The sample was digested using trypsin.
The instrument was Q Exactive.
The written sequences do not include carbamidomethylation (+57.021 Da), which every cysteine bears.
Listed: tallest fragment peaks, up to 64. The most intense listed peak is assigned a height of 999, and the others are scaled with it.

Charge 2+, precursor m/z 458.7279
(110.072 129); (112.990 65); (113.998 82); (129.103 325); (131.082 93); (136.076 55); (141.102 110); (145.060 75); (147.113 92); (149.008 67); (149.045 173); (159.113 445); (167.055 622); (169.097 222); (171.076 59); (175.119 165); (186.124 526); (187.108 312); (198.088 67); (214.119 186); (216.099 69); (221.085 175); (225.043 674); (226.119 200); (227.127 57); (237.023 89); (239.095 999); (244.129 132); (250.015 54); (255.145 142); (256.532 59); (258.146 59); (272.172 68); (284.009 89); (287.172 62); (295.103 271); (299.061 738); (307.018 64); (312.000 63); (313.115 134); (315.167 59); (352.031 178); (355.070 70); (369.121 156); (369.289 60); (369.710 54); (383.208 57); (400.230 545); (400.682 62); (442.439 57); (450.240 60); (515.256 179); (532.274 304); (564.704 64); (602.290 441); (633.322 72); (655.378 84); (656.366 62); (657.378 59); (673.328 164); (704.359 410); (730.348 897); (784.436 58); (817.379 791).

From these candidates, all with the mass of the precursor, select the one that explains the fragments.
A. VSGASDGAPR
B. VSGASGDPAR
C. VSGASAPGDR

A, that is, VSGASDGAPR. How many b and y ions match? 11 for A, 9 for B and 9 for C.

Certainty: almost certain
Fragment ions:
a2+: 159.113
b2-H2O+: 169.097
y1+: 175.119
b2+: 187.108
int. SGA-H2O: 198.088
int. SGA: 216.099
b3-H2O+: 226.119
b3+: 244.129
y2-NH3+: 255.145
y2+: 272.172
a4+: 287.172
b4+: 315.167
y4-NH3+: 383.208
y4+: 400.230
y9-NH3++: 400.682
y5+: 515.256
y6+: 602.290
y7+: 673.328
y8+: 730.348
y9+: 817.379